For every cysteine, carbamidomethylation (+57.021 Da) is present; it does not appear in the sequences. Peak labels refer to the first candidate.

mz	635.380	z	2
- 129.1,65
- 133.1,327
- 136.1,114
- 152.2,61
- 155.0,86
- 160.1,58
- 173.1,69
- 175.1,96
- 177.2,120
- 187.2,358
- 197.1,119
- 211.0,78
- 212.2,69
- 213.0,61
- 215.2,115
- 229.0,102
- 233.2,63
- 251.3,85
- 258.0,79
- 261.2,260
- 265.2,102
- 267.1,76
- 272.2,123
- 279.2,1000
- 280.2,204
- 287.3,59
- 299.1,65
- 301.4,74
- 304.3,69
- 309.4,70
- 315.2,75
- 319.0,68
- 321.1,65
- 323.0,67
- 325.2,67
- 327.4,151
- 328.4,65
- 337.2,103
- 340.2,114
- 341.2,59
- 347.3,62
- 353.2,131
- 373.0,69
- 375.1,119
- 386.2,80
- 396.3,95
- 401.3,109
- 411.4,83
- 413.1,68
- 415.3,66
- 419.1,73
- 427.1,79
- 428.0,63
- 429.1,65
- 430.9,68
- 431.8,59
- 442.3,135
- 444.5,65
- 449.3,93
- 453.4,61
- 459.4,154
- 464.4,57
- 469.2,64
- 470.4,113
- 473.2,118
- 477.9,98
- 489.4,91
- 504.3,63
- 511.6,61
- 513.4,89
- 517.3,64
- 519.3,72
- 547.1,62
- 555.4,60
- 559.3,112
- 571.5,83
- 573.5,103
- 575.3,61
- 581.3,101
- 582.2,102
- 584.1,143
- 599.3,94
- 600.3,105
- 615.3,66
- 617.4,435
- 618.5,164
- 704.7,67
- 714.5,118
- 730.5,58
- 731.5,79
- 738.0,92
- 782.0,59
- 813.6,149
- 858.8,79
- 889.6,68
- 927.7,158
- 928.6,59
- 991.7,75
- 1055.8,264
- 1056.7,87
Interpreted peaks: y1 +R (175.1); y3 +LL (401.3); y7 (813.6); y8 +N (927.7); y10 +GA (1055.8); b2 +TL (215.2); b3 +G (272.2); b2-18 (197.1); b4-18 (325.2); a2 (187.2); a4 (315.2); y8+i (928.6); y10+i (1056.7)
Proposed peptide: TLGANGLELLLR
Assignment confidence: 90%
PTMs: none
Chemical formula: C56H100N16O17
Matched intensity: 16%
Protein's organism: Deinococcus radiodurans
Observed mass: 1268.745 Da
Stretches of unproven order: T1-L2, G6-L9

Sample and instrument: Protein digestion was performed with trypsin. Ion dissociation was performed by HCD. Fragment masses are of low resolution, good to about 0.5 m/z.